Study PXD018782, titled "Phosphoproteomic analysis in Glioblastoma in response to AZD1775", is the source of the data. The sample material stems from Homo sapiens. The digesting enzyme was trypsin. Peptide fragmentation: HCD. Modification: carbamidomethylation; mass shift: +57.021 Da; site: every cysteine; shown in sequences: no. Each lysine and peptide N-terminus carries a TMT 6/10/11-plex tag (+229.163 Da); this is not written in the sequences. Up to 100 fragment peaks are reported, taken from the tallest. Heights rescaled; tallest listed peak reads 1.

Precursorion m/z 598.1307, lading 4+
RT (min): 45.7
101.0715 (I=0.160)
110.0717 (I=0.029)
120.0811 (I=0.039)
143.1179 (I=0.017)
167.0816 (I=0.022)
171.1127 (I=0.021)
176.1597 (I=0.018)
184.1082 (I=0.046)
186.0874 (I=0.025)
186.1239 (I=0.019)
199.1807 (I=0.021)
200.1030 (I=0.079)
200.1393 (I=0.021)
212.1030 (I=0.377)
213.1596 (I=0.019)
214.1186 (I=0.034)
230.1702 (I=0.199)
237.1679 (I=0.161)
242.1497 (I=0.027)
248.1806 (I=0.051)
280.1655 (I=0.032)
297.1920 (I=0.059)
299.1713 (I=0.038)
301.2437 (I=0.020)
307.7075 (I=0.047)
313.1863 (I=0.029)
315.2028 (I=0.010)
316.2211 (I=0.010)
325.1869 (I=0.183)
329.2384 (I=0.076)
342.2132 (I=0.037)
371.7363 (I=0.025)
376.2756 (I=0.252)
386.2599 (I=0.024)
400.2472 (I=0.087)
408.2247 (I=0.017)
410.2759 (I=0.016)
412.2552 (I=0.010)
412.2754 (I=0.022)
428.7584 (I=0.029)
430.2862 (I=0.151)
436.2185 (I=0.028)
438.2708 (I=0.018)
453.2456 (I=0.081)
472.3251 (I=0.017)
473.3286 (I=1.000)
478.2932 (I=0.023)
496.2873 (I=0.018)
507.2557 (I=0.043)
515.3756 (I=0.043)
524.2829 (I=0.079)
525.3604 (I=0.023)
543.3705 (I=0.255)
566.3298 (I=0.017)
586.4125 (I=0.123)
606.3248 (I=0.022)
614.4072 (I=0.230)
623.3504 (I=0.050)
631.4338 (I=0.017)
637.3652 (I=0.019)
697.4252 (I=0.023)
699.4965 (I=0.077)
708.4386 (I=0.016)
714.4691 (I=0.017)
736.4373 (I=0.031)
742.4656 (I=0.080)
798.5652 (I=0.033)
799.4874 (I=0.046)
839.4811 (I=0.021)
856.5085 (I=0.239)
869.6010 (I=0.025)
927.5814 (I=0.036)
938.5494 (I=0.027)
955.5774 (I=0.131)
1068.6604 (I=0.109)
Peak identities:
y1 +K 376.2756
y2 +P 473.3286
y2 2+ 237.1679
y3 +L 586.4125
y4 +L 699.4965
y5 +V 798.5652
y6 +A 869.6010
b1 +V 329.2384
b2 +T 430.2862
b3 +I 543.3705
b4 +A 614.4072
b5 +Q 742.4656
b6 +G 799.4874
b7 +G 856.5085
b8 +V 955.5774
b9 +L 1068.6604
b2-H2O 412.2754
b3-H2O 525.3604
b7-NH3 839.4811
b8-NH3 938.5494
a1 301.2437
a3 515.3756
a5 714.4691
a8 927.5814
internal AV-CO 143.1179
internal AV 171.1127
internal PN-CO 184.1082
internal QG 186.0874
internal AQ 200.1030
internal PN 212.1030
internal VL 213.1596
internal GGV 214.1186
internal IQ 242.1497
internal QAV 299.1713
internal IAQ 313.1863
internal LPN 325.1869
internal IQAV 412.2552
internal LPNI 438.2708
internal PNIQ 453.2456
internal PNIQA 524.2829
internal PNIQAV 623.3504
Imm-Q 101.0715
intact tag 230.1702
Matches: {"VTIAQGGVLPNIQAVLLPK": "99%"}
Chemical formula: C105[13C]8H195N25[15N]2O28
Matched intensity: 84%
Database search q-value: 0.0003
Precursor neutral mass: 2388.494 Da
Residues whose order the peaks leave open: P10-Q13